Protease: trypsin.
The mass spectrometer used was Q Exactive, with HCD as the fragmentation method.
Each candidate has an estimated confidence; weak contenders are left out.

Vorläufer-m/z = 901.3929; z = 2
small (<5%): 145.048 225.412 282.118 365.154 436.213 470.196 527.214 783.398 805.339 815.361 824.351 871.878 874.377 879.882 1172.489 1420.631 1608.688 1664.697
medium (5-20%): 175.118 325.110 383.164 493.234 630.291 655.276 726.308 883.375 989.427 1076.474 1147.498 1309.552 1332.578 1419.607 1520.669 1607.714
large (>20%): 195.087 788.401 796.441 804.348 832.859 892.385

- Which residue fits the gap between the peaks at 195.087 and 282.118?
  The interval measures 87.031 and matches serine (S), residue mass 87.032.

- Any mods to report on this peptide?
  No, none.

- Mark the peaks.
  - y1, 175.118
- b2, 195.087
- b3, 282.118
- b4-H2O, 365.154
- b4, 383.164
- y4, 436.213
- b5, 470.196
- y5, 493.234
- b6, 527.214
- y6, 630.291
- b7, 655.276
- b8, 726.308
- y17^2, 804.348
- b18-H2O^2, 805.339
- y8, 815.361
- y18-NH3^2, 824.351
- y18^2, 832.859
- p-H2O^2, 892.385
- y10, 989.427
- y11, 1076.474
- y12, 1147.498
- b13, 1172.489
- b14, 1309.552
- y14, 1332.578
- y15, 1419.607
- y16, 1520.669
- y17, 1607.714
- y18, 1664.697

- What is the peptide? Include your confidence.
  HGSTSGQASSSGQHGSSSR (almost certain)

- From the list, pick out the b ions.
  b2, b3, b4, b5, b6, b7, b8, b13 and b14.

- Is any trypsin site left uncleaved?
  Missed sites: 0.